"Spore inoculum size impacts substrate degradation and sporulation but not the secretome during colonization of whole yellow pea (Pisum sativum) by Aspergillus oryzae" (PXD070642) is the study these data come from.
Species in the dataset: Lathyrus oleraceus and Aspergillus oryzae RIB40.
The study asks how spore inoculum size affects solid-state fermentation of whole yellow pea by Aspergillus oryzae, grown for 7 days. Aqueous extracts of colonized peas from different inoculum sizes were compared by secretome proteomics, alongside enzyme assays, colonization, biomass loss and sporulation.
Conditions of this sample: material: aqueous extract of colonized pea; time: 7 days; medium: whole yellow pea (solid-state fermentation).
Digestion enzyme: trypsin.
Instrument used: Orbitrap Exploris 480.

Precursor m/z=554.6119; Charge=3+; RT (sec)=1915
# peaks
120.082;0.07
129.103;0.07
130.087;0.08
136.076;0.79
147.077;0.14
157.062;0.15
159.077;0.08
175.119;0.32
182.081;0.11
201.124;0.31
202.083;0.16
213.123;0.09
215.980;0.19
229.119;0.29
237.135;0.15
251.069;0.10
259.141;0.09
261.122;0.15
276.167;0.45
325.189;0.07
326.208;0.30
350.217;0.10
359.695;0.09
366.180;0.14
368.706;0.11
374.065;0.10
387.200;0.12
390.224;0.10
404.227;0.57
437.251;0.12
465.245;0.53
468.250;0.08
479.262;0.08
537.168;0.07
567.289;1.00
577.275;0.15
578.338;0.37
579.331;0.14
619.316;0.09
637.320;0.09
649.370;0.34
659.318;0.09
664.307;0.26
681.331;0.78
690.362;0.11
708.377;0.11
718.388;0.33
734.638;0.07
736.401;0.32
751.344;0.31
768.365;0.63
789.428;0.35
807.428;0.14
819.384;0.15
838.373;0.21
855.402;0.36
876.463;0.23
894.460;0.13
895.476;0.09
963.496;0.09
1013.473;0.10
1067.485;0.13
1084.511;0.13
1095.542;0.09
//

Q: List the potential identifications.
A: VEVHIASASSNYQTR
Conf.: very high
Alternative assignments: none found

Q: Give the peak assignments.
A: {"136.08": "imm Y", "159.08": "AS internal", "175.12": "y1+", "201.12": "a2+", "202.08": "SN internal", "229.12": "b2+", "237.14": "VH internal", "259.14": "y2-NH3+", "276.17": "y2+", "325.19": "b6++", "350.22": "VHI internal", "359.70": "b7-H2O++", "366.18": "EVH internal", "368.71": "b7++", "387.20": "y3-NH3+", "404.23": "y3+", "437.25": "a4+", "465.25": "b4+", "479.26": "EVHI internal", "567.29": "y4+", "578.34": "b5+", "649.37": "b6+", "659.32": "y12-NH3++", "664.31": "y5-NH3+", "681.33": "y5+", "718.39": "b7-H2O+", "736.40": "b7+", "751.34": "y6-NH3+", "768.37": "y6+", "789.43": "b8-H2O+", "807.43": "b8+", "838.37": "y7-NH3+", "855.40": "y7+", "876.46": "b9-H2O+", "894.46": "b9+", "963.50": "b10-H2O+", "1013.47": "y9+", "1067.49": "y10-NH3+", "1084.51": "y10+", "1095.54": "b11+"}

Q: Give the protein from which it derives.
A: DNA, SC003 (AO090003000935, Q2UK66, Aspergillus oryzae), residues 131 to 145.

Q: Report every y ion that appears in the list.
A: y1, y2, y3, y4, y5, y6, y7, y9 and y10.

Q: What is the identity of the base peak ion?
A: m/z 567.289 is assigned as y4+, that is, the last 4 residues (YQTR), charge 1+.